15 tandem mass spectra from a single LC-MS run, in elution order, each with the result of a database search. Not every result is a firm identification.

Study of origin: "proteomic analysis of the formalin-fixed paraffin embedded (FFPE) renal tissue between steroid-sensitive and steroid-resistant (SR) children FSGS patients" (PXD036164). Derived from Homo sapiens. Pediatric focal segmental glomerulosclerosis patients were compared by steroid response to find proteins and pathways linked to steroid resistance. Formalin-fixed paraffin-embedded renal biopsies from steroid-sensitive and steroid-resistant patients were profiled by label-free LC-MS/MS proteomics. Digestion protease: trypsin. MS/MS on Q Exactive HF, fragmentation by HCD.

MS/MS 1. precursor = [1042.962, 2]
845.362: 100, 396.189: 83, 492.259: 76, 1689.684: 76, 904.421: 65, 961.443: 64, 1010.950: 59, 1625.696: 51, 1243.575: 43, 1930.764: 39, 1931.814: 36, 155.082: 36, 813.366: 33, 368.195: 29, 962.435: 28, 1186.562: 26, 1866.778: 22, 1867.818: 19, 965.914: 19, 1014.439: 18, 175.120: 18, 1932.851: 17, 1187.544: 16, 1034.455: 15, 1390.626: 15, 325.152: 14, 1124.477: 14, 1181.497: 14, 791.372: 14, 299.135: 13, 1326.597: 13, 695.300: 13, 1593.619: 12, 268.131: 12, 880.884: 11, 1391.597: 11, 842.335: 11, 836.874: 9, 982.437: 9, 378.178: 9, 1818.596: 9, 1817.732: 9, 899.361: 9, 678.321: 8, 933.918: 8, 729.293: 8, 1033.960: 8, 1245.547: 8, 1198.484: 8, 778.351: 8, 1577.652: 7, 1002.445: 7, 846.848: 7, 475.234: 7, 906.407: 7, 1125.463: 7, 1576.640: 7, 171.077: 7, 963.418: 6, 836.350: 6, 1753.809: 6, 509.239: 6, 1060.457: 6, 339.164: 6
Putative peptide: GPP[+15.9949]GAP[+15.9949]GEM[+15.9949]GPQGP[+15.9949]P[+15.9949]GEP[+15.9949]GFR
Confidence: more likely than not, 75%
Competing matches: none in contention
Measured neutral mass: 2083.909 Da
Explained peaks: 155.082 [b2], 171.077 [P[+15.9949]G internal], 175.120 [y1], 268.131 [b3], 299.135 [QGP[+15.9949] internal], 325.152 [b4], 368.195 [a5], 378.178 [b5-H2O], 396.189 [b5], 475.234 [y4-NH3], 492.259 [y4], 509.239 [b6], 678.321 [y6], 695.300 [b8], 791.372 [y7], 813.366 [y16-CH4SO^2], 836.350 [y16-H2O^2], 842.335 [b9], 845.362 [y16^2], 880.884 [y17^2], 899.361 [b10], 904.421 [y8], 933.918 [y19-CH4SO^2], 961.443 [y9], 965.914 [y19^2], 1014.439 [y20^2], 1033.960 [parent-H2O^2], 1034.455 [parent-NH3^2], 1124.477 [b12], 1181.497 [b13], 1186.562 [y11], 1243.575 [y12], 1390.626 [y13]

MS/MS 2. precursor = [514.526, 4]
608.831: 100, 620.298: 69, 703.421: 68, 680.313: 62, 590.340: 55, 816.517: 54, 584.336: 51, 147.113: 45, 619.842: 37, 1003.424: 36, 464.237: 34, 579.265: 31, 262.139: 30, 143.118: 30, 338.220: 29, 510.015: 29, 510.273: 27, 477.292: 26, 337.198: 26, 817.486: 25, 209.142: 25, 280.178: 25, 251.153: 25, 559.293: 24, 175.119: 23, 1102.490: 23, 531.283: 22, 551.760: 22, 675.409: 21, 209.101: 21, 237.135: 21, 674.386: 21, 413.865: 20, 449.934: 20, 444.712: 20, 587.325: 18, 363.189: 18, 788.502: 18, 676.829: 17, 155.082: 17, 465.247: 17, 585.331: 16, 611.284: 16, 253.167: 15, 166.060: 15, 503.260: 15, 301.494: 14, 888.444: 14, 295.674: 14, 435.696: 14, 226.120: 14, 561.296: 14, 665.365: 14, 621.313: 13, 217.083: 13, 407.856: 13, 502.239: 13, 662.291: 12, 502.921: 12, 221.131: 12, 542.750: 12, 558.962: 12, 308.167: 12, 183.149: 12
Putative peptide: K[+14.0157]HGPVGLLHVDAHTDTTDK
Confidence: highly likely, 90%
Competing matches: none in contention
Formula: C89H143N27O29; Measured neutral mass: 2054.075 Da; Order not shown by the fragments: K1-H2, P4-G6
Explained peaks: 147.113 [y1], 155.082 [GP internal], 209.142 [HV-CO internal], 217.083 [TD internal], 237.135 [HV internal], 251.153 [LH internal], 262.139 [y2], 280.178 [b2], 295.674 [b6^2], 337.198 [b3], 363.189 [y3], 413.865 [y11^3], 435.696 [y8-H2O^2], 444.712 [y8^2], 464.237 [y4], 465.247 [LHVD internal], 477.292 [b9^2], 510.015 [parent-H2O^4], 510.273 [parent-NH3^4], 531.283 [b15^3], 542.750 [y10-H2O^2], 551.760 [y10^2], 579.265 [y5], 584.336 [b11^2], 590.340 [b6], 611.284 [y11-H2O^2], 619.842 [b12^2], 662.291 [y6-H2O], 676.829 [y12^2], 680.313 [y6], 703.421 [b7], 816.517 [b8], 888.444 [y17^2], 1003.424 [y9], 1102.490 [y10]

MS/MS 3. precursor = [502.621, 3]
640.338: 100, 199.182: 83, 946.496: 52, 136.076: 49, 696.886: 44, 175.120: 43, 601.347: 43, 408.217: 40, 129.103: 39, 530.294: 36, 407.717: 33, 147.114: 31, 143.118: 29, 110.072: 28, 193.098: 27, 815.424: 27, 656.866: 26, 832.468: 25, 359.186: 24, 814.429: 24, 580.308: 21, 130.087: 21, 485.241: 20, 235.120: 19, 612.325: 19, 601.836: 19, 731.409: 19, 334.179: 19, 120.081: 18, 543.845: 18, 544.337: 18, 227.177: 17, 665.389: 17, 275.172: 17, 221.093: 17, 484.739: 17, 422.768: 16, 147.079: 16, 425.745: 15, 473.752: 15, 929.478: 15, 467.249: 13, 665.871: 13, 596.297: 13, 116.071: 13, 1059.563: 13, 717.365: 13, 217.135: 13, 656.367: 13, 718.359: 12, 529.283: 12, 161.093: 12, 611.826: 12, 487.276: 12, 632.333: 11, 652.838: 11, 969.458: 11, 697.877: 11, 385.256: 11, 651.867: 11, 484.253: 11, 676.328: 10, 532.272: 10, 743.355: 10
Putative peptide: ILGYINTGK[+14.0157]QEGAK
Confidence: highly likely, 85%
Competing matches: none in contention
Formula: C67H112N18O21; Measured neutral mass: 1504.841 Da; Order not shown by the fragments: N6-T7, Q10-E11, G12-A13
Explained peaks: 129.103 [y1-H2O], 130.087 [y1-NH3], 136.076 [Y immonium], 147.114 [y1], 193.098 [GY-CO internal], 199.182 [a2], 221.093 [GY internal], 227.177 [b2], 275.172 [y3], 334.179 [LGY internal], 408.217 [y8-NH3^2], 473.752 [y9^2], 530.294 [y10^2], 532.272 [y5], 611.826 [y11^2], 640.338 [y12^2], 696.886 [y13^2], 731.409 [y7], 815.424 [b8-NH3], 832.468 [b8], 929.478 [y9-NH3], 946.496 [y9]

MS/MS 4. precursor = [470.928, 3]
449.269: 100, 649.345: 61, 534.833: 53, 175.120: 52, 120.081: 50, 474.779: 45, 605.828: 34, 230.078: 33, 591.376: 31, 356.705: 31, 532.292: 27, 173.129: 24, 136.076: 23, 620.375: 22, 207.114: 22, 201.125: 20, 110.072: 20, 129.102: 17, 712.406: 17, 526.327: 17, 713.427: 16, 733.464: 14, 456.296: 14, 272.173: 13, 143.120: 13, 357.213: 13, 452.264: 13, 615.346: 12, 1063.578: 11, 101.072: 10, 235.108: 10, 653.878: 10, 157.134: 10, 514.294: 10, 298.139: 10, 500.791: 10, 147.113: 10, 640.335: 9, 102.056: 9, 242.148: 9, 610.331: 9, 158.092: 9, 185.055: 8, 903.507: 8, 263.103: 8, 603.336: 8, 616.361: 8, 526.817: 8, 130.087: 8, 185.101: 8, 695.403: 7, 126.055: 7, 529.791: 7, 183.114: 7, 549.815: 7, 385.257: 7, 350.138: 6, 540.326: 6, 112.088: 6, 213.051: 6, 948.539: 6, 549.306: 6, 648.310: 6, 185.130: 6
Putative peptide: ISFDSQISTTK[+28.0313]R
Confidence: highly likely, 85%
Competing matches: none in contention
Formula: C61H103N17O21; Measured neutral mass: 1409.762 Da; Order not shown by the fragments: S5-Q6, S8-K11
Explained peaks: 101.072 [Q immonium], 112.088 [R-NH3 immonium], 120.081 [F immonium], 158.092 [y1-NH3], 173.129 [a2], 175.120 [y1], 183.114 [b2-H2O], 201.125 [b2], 350.138 [SFD internal], 474.779 [y8^2], 532.292 [y9^2], 605.828 [y10^2], 620.375 [y5], 640.335 [y11-H2O^2], 649.345 [y11^2], 733.464 [y6], 1063.578 [y9]

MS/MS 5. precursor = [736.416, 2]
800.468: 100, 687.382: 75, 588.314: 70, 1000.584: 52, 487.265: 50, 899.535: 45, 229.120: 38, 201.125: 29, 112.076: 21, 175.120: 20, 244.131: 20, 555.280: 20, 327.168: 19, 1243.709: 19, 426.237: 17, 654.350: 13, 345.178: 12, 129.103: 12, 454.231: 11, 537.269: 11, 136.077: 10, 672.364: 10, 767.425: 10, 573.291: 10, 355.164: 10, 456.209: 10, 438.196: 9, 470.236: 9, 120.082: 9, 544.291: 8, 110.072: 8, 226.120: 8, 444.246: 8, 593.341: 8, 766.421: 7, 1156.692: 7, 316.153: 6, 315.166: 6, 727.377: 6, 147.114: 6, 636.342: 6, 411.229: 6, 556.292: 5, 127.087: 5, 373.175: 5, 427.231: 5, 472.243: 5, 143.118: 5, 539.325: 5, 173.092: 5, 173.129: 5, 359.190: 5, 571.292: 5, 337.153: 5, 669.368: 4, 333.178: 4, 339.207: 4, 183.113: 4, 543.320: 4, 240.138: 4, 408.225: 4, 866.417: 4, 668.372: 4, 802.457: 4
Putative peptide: VESK[+27.9949]TVIVTPSQR
Confidence: highly likely, 90%
Competing matches: none in contention
Formula: C63H110N18O22; Measured neutral mass: 1470.817 Da; Order not shown by the fragments: V1-E2, P10-Q12
Explained peaks: 175.120 [y1], 201.125 [a2], 226.120 [SK[+27.9949]-H2O internal], 229.120 [b2], 244.131 [SK[+27.9949] internal], 316.153 [b3], 327.168 [SK[+27.9949]T-H2O internal], 345.178 [SK[+27.9949]T internal], 355.164 [ESK[+27.9949]-H2O internal], 373.175 [ESK[+27.9949] internal], 444.246 [a4], 454.231 [b4-H2O], 470.236 [y4-NH3], 472.243 [b4], 487.265 [y4], 555.280 [b5-H2O], 571.292 [y5-NH3], 573.291 [b5], 588.314 [y5], 654.350 [b6-H2O], 669.368 [y6-H2O], 672.364 [b6], 687.382 [y6], 800.468 [y7], 899.535 [y8], 1000.584 [y9], 1243.709 [y11]

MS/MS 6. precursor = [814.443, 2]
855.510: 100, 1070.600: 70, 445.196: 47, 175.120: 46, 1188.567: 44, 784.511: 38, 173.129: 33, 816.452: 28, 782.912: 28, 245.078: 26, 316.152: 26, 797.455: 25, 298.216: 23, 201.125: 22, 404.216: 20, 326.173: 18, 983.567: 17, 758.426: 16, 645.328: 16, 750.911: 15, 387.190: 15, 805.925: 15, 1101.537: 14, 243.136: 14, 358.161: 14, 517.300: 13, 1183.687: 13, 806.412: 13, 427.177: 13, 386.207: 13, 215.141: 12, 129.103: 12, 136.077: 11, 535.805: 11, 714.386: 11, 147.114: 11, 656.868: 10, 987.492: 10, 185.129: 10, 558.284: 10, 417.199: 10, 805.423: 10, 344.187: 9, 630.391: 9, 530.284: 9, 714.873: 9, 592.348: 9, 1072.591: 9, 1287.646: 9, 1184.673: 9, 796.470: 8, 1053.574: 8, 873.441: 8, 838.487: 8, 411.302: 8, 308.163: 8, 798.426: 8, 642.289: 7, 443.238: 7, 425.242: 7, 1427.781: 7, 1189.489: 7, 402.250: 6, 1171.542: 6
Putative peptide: SLDEISQPAQELK[+14.0157]R
Confidence: more likely than not, 65%
Competing matches: SLDEISQPAQE[+14.0157]LKR [less likely, 20%]
Measured neutral mass: 1626.871 Da
Explained peaks (top candidate): 173.129 [a2], 175.120 [y1], 201.125 [b2], 215.141 [EI-CO internal], 243.136 [EI internal], 245.078 [DE internal], 316.152 [b3], 358.161 [LDE internal], 417.199 [a4], 445.196 [b4], 530.284 [a5], 535.805 [y9^2], 558.284 [b5], 592.348 [y10^2], 656.868 [y11^2], 714.386 [y12^2], 805.925 [parent-NH3^2], 838.487 [y7-NH3], 855.510 [y7], 983.567 [y8], 1053.574 [y9-NH3], 1070.600 [y9], 1183.687 [y10]

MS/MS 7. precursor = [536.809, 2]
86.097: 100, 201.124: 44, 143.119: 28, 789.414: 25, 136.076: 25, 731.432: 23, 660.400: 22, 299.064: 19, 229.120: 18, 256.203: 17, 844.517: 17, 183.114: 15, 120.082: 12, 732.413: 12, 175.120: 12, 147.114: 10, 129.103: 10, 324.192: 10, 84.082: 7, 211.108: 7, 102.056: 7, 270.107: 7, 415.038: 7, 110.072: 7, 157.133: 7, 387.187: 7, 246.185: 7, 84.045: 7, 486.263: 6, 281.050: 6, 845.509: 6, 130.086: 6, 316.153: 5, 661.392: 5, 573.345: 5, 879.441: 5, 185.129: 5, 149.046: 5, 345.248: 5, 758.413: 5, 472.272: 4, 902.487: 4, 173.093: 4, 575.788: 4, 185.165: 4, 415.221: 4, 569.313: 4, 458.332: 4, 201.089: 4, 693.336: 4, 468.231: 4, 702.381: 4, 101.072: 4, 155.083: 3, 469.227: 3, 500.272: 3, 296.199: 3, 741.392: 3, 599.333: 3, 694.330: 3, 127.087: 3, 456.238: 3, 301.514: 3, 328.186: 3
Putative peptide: [+57.0215]-LISEVIGER
Confidence: more likely than not, 75%
Competing matches: none in contention
Measured neutral mass: 1071.603 Da
Explained peaks: 84.045 [E-H2O immonium], 86.097 [L/I immonium], 102.056 [E immonium], 143.119 [a1], 175.120 [y1], 229.120 [y4-NH3^2], 256.203 [a2], 316.153 [SEV internal], 500.272 [b4], 573.345 [y5], 599.333 [b5], 702.381 [y6], 789.414 [y7], 902.487 [y8]

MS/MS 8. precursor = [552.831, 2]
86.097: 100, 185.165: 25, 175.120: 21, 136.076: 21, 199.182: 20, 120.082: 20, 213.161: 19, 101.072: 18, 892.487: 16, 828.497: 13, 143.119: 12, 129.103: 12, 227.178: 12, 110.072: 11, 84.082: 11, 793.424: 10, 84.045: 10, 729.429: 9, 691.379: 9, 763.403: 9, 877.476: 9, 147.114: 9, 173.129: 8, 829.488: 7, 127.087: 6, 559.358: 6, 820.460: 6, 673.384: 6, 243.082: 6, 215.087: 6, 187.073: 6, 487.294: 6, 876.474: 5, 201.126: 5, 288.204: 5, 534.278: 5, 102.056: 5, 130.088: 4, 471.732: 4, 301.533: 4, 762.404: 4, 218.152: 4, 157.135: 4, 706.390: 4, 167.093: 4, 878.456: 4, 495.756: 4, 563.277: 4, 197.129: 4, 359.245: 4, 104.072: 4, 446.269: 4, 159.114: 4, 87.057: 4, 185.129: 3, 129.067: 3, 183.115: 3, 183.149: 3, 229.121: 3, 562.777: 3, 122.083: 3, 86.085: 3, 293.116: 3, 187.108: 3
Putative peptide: IVVSM[+15.9949]LSAIR
Confidence: almost certain, 99%
Competing matches: none in contention
Formula: C48H89N13O14S; Measured neutral mass: 1103.647 Da; Order not shown by the fragments: I1-V2
Explained peaks: 86.097 [L/I immonium], 175.120 [y1], 185.165 [a2], 213.161 [b2], 288.204 [y2], 359.245 [y3], 446.269 [y4], 559.358 [y5], 706.390 [y6], 729.429 [y7-CH4SO], 793.424 [y7], 828.497 [y8-CH4SO], 892.487 [y8]

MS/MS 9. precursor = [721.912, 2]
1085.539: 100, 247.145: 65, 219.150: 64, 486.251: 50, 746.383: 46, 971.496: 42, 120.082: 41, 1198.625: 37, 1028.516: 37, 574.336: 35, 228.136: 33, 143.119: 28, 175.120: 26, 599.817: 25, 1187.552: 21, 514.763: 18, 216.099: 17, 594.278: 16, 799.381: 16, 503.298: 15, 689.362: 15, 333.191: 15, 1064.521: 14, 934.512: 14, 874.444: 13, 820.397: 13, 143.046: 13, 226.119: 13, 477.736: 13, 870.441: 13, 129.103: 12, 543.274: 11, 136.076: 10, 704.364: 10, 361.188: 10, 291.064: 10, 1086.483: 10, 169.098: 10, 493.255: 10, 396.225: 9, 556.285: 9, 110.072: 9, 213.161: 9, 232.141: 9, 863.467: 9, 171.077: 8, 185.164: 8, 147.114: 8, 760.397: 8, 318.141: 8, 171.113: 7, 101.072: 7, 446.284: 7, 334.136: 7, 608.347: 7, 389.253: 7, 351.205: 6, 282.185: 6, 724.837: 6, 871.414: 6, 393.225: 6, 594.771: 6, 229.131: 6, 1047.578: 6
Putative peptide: [+57.0215]-LGPALATGNVVVM[+15.9949]K
Confidence: about even, 40%
Competing matches: none in contention
Measured neutral mass: 1441.809 Da
Explained peaks: 129.103 [y1-H2O], 143.119 [a1], 147.114 [y1], 171.113 [b1], 228.136 [b2], 393.225 [y3], 396.225 [b4], 574.336 [y5-NH3], 608.347 [y12^2], 863.467 [y8], 934.512 [y9], 1047.578 [y10]

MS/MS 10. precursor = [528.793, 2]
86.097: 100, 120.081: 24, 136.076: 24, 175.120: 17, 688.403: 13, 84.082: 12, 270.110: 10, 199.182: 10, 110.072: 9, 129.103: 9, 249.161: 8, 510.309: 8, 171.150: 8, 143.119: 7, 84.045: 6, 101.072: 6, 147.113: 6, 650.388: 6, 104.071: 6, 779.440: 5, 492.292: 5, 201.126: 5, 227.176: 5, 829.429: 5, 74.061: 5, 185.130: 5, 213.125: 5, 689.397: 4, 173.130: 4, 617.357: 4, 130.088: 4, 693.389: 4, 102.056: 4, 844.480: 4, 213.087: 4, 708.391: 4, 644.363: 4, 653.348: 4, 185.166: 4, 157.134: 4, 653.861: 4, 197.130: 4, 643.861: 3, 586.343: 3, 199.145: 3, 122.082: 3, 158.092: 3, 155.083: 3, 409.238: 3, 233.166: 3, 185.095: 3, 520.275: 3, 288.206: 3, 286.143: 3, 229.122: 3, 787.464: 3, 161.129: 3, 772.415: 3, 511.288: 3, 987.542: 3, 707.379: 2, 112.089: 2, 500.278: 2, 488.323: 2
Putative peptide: [+27.9949]-SPGVAELSLR
Confidence: highly likely, 85%
Competing matches: none in contention
Formula: C45H77N13O16; Measured neutral mass: 1055.571 Da; Order not shown by the fragments: S1-P2, L7-S8
Explained peaks: 84.045 [E-H2O immonium], 86.097 [L/I immonium], 102.056 [E immonium], 112.089 [R-NH3 immonium], 158.092 [y1-NH3], 175.120 [y1], 185.095 [a2], 213.087 [b2], 270.110 [b3], 288.206 [y2], 488.323 [y4], 520.275 [parent-NH3^2], 617.357 [y5], 688.403 [y6], 787.464 [y7], 844.480 [y8]

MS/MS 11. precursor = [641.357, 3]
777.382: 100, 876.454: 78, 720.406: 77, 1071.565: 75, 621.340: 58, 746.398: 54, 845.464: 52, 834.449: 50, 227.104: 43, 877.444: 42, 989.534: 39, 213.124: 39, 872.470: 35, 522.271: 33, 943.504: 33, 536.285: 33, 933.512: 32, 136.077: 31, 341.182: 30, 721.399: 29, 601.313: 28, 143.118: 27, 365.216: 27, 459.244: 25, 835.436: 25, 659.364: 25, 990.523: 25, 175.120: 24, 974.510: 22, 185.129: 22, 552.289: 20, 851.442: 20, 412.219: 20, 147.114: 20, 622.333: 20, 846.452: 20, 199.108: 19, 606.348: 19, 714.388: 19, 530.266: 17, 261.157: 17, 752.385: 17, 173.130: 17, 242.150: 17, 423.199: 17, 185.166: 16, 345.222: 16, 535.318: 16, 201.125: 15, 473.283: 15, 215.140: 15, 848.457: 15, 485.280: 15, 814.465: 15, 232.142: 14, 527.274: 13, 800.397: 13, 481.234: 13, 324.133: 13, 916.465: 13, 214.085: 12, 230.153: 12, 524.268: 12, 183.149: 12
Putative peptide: K[+14.0157]EYGGLDVLVNNAGIAFK
Confidence: less likely, 35%
Competing matches: none in contention
Measured neutral mass: 1921.049 Da
Explained peaks: 136.077 [Y immonium], 147.114 [y1], 242.150 [AGI internal], 365.216 [y3], 535.318 [y5], 536.285 [b10-NH3^2], 622.333 [y12-NH3^2], 720.406 [y7], 777.382 [b7], 834.449 [y8], 848.457 [a8], 876.454 [b8], 933.512 [y9], 989.534 [b9], 1071.565 [b10-NH3]

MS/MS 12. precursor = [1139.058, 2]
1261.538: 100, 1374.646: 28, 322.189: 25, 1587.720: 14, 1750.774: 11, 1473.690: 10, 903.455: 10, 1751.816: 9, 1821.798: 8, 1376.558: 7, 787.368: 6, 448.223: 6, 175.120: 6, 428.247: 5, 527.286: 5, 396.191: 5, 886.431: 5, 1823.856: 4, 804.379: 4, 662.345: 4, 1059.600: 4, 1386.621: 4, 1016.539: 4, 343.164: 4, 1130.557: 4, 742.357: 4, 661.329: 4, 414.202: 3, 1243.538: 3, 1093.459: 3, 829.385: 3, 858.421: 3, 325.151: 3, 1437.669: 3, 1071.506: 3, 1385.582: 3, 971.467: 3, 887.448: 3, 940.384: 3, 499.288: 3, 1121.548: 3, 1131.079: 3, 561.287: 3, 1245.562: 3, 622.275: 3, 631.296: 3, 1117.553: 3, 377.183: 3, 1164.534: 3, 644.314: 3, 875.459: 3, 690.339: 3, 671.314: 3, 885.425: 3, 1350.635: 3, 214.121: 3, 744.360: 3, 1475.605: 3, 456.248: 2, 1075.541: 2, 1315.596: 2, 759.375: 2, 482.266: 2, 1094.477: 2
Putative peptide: LEGGVAYNVIPATM[+31.9898]SASFDFR
Confidence: highly likely, 90%
Competing matches: none in contention
Formula: C101H153N25O33S; Measured neutral mass: 2276.101 Da; Order not shown by the fragments: L1-V5, P11-A12, T13-M14, S17-D19
Explained peaks: 175.120 [y1], 322.189 [y2], 343.164 [EGGV internal], 377.183 [YNV internal], 428.247 [a5], 456.248 [b5], 499.288 [a6], 527.286 [b6], 622.275 [y11-H2O^2], 662.345 [a7], 671.314 [y5], 690.339 [b7], 742.357 [y6], 787.368 [b8-NH3], 804.379 [b8], 829.385 [y7], 875.459 [a9], 886.431 [b9-NH3], 903.455 [b9], 1016.539 [b10], 1093.459 [y9], 1243.538 [y11-H2O], 1261.538 [y11], 1374.646 [y12], 1473.690 [y13], 1587.720 [y14], 1823.856 [b18-NH3]

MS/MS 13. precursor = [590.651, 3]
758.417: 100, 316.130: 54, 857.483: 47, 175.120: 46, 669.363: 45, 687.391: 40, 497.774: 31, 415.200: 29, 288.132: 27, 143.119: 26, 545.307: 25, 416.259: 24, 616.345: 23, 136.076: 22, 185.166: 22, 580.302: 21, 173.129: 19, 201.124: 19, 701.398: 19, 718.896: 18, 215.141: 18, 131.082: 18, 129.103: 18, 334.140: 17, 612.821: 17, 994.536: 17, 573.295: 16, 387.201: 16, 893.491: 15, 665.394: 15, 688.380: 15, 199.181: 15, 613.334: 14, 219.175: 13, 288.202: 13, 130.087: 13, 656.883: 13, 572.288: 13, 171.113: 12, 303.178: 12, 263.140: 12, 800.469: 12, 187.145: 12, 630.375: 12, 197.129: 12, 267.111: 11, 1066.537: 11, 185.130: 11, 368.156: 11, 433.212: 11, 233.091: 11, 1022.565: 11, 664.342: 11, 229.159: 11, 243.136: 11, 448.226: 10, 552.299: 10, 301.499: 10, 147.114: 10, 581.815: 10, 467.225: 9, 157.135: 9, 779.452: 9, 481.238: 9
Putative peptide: [+27.9949]-FGTVLTEHVAAAELGAR
Confidence: highly likely, 90%
Competing matches: none in contention
Formula: C78H124N22O25; Measured neutral mass: 1768.931 Da; Order not shown by the fragments: F1-G2, T6-E7, G15-A16
Explained peaks: 143.119 [VA-CO internal], 171.113 [VA internal], 173.129 [TV-CO internal], 175.120 [y1], 187.145 [LT-CO internal], 197.129 [LT-H2O internal], 201.124 [TV internal], 215.141 [LT internal], 233.091 [b2], 243.136 [EL internal], 267.111 [EH internal], 303.178 [y3], 316.130 [b3-H2O], 334.140 [b3], 368.156 [TEH internal], 415.200 [b4-H2O], 416.259 [y4], 433.212 [b4], 448.226 [b8-H2O^2], 467.225 [TEHV internal], 481.238 [LTEH internal], 497.774 [y10^2], 545.307 [y5], 612.821 [y12^2], 616.345 [y6], 669.363 [y13^2], 687.391 [y7], 718.896 [y14^2], 758.417 [y8], 857.483 [y9], 994.536 [y10]

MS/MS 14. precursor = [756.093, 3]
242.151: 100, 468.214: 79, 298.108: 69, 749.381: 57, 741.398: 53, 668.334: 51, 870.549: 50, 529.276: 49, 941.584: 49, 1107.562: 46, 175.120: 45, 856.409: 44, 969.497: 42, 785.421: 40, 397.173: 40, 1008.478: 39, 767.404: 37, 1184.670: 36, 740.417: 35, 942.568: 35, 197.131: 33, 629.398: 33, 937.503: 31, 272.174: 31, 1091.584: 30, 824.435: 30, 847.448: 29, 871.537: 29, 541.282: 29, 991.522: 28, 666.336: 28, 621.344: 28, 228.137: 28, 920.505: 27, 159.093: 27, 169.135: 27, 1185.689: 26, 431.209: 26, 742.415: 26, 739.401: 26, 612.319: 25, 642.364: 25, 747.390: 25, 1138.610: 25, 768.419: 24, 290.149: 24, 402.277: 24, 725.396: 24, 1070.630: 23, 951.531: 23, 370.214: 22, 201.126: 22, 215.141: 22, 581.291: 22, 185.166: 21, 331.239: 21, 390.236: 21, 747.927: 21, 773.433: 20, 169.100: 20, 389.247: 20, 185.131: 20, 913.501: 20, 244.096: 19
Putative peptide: LQIQSSQPSLNEAIQNLAAIK
Confidence: almost certain, 99%
Competing matches: none in contention
Formula: C98H168N28O33; Measured neutral mass: 2265.257 Da; Order not shown by the fragments: L1-Q2, I3-Q7, P8-S9, I14-Q15, N16-L17, A19-K21
Explained peaks: 242.151 [b2], 331.239 [y3], 370.214 [QIQ internal], 402.277 [y4], 629.398 [y6], 767.404 [b7-H2O], 785.421 [b7], 870.549 [y8], 941.584 [y9], 969.497 [b9], 1070.630 [y10], 1184.670 [y11]

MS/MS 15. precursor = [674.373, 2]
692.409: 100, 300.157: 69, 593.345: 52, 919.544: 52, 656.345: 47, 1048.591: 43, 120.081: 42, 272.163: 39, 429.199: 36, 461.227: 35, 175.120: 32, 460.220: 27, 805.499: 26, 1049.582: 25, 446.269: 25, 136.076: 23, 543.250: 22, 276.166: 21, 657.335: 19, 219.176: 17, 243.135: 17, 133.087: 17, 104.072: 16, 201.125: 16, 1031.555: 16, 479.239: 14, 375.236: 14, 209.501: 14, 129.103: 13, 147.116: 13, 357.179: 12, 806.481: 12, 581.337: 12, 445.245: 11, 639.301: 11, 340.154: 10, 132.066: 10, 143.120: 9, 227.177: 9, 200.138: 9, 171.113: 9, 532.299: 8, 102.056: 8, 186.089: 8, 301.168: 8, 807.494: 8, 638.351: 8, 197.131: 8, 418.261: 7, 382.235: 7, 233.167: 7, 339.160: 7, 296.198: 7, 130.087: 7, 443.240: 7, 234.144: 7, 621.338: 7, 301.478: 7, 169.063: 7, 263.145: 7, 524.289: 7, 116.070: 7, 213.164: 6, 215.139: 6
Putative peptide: [+27.9949]-SALENIVFAVTR
Confidence: highly likely, 90%
Competing matches: none in contention
Formula: C60H98N16O19; Measured neutral mass: 1346.731 Da; Order not shown by the fragments: S1-A2
Explained peaks: 102.056 [E immonium], 120.081 [F immonium], 143.120 [AV-CO internal], 169.063 [b2-H2O], 171.113 [AV internal], 175.120 [y1], 201.125 [VT internal], 215.139 [LE-CO internal], 243.135 [LE internal], 272.163 [a3], 276.166 [y2], 300.157 [b3], 357.179 [LEN internal], 375.236 [y3], 429.199 [b4], 446.269 [y4], 543.250 [b5], 581.337 [y10^2], 593.345 [y5], 639.301 [b6-NH3], 692.409 [y6], 805.499 [y7], 919.544 [y8], 1031.555 [y9-NH3], 1048.591 [y9]